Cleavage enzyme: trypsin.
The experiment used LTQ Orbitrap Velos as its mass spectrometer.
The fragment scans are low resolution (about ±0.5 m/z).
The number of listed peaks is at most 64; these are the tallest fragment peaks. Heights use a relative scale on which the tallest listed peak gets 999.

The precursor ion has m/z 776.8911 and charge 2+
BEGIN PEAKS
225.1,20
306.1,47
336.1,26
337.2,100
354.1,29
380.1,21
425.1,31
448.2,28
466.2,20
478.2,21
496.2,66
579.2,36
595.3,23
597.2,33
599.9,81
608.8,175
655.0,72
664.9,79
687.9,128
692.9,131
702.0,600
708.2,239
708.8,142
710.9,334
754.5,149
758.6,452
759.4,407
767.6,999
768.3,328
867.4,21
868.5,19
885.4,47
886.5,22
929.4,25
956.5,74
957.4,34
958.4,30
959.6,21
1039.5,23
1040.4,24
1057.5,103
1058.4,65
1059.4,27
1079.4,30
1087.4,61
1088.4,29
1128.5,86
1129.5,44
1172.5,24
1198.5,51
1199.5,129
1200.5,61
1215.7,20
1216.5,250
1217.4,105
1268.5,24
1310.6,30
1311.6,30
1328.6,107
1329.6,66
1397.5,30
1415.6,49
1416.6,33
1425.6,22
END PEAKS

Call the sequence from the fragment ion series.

At charge 2+, a precursor m/z of 776.8911 gives a neutral mass of 1551.768 Da.

The y ions, taken from the C-terminus, build up from water plus a proton (19.018):
y ion 337.2: +318.2 = an unread stretch
y ion 466.2: +129.0 = E
y ion 595.3: +129.1 = E
y ion 885.4: +290.1 = an unread stretch
y ion 956.5: +71.1 = A
y ion 1057.5: +101.0 = T
y ion 1128.5: +71.0 = A
y ion 1199.5: +71.0 = A
y ion 1328.6: +129.1 = E
y ion 1415.6: +87.0 = S
From the final y ion to the full peptide (MH+): 137.2 = H

b-ion ladder, read starting at the N-terminus, from a single proton (1.007):
b2 225.1: +224.1 = perhaps H + S (order unknown)
b3 354.1: +129.0 = E
b4 425.1: +71.0 = A
b5 496.2: +71.1 = A
b6 597.2: +101.0 = T
b ion 958.4: +361.2 = an unread stretch
b ion 1087.4: +129.0 = E
b ion 1216.5: +129.1 = E
What remains between the final b ion and the whole peptide (MH+, less water)? 318.3 = an unread stretch

That gives HSEAATA[gap 290.1]EE[gap 318.2]; these steps do not settle the rest.

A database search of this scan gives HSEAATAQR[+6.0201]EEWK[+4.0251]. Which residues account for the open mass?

QR[+6.0201] accounts for the 290.1 gap (calc. 290.180).
WK[+4.0251] accounts for the 318.2 gap (calc. 318.199).
Its calculated mass is 1551.768 Da, and the precursor gives 1551.768.

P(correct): 0.99
Assigned peaks:
225.1	b2
336.1	b3-H2O
337.2	y2
354.1	b3
425.1	b4
448.2	y3-H2O
466.2	y3
478.2	b5-H2O
496.2	b5
579.2	b6-H2O
595.3	y4
597.2	b6
599.9	b11-H2O²⁺ or y10²⁺
608.8	b11²⁺
664.9	y11²⁺
692.9	b12-H2O²⁺
702.0	b12²⁺
708.2	y12²⁺
767.6	p-H2O²⁺
867.4	y6-H2O
885.4	y6
886.5	y6+i
956.5	y7
957.4	y7+i
958.4	b9
1039.5	y8-H2O
1040.4	y8-NH3
1057.5	y8
1058.4	y8+i
1087.4	b10
1088.4	b10+i
1128.5	y9
1129.5	y9+i
1198.5	b11-H2O
1199.5	y10
1200.5	y10+i
1216.5	b11
1217.4	b11+i
1310.6	y11-H2O
1311.6	y11-NH3
1328.6	y11
1329.6	y11+i
1397.5	y12-H2O
1415.6	y12
1416.6	y12+i